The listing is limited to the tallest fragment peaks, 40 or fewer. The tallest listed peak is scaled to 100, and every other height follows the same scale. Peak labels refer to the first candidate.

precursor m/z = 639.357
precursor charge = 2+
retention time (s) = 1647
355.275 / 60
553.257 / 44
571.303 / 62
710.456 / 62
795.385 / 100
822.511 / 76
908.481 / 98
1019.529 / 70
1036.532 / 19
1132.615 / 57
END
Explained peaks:
553.257,y4
795.385,y6
908.481,y7
1036.532,y8
Best hit: LKQILENEYK [0.90]
Elemental formula: C58H96N14O18; Theoretical neutral mass: 1276.7027 Da; Bonds covered: 4 of 9; Observed mass: 1276.699 Da; Stretches of unproven order: L1-K2, L5-E6, N7-K10

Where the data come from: Species of origin: Flavobacterium johnsoniae. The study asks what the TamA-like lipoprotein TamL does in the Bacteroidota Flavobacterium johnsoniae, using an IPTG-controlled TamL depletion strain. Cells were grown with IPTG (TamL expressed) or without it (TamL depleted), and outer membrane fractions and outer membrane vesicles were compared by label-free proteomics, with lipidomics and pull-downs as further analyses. Sample conditions: medium: CYE medium. Proteins were cut into peptides with trypsin. The experiment used timsTOF Pro as its mass spectrometer.